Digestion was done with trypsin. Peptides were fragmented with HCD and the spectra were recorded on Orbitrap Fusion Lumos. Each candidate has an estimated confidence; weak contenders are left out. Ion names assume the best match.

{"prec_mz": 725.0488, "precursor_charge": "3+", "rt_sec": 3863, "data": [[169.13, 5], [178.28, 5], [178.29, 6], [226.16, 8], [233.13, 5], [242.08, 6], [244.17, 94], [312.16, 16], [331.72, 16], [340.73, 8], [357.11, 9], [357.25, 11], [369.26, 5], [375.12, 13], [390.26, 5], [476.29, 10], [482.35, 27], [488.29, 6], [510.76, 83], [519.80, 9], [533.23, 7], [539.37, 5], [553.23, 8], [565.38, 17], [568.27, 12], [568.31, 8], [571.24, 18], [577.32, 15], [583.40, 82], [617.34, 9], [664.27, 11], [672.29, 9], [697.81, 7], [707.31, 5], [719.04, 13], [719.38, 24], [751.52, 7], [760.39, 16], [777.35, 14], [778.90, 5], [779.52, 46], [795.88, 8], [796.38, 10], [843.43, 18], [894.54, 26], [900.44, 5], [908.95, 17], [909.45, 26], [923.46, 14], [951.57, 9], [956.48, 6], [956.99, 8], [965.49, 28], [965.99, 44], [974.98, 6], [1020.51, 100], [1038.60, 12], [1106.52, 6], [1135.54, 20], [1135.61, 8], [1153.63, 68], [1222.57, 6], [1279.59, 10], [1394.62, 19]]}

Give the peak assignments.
{"226.16": "y2-H2O", "244.17": "y2", "312.16": "internal PVD", "331.72": "b6-H2O^2+", "340.73": "b6^2+", "357.25": "y3", "369.26": "b3", "375.12": "internal DGSD", "390.26": "b7^2+", "476.29": "b9^2+", "482.35": "b4", "488.29": "y4", "510.76": "y8^2+", "519.80": "b10^2+", "533.23": "internal PYE[Methyl]E", "565.38": "b5-H2O", "568.27": "y9^2+", "568.31": "b11-H2O^2+", "571.24": "internal PVDGSD", "577.32": "b11^2+", "583.40": "b5", "617.34": "y5", "664.27": "internal PYE[Methyl]EM", "697.81": "y12^2+", "719.04": "precursor-H2O^3+", "719.38": "precursor-NH3^3+", "751.52": "a7", "760.39": "y6", "777.35": "internal PYE[Methyl]EMI", "778.90": "b14^2+", "779.52": "b7", "795.88": "y14^2+", "796.38": "y14^2+ 13C", "843.43": "b15^2+", "894.54": "b8", "908.95": "b16^2+", "909.45": "b16^2+ 13C", "923.46": "y7", "951.57": "b9", "956.48": "b17-H2O^2+", "956.99": "b17-H2O^2+ 13C", "965.49": "b17^2+", "965.99": "b17^2+ 13C", "1020.51": "y8", "1038.60": "b10", "1135.54": "y9", "1135.61": "b11-H2O", "1153.63": "b11", "1222.57": "y10", "1279.59": "y11", "1394.62": "y12"}

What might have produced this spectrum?
RLVITPVDGSDPYE[Methyl]EMIPK (confidence 90%)

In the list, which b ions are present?
b3, b4, b5, b6, b7, b8, b9, b10, b11, b14, b15, b16 and b17.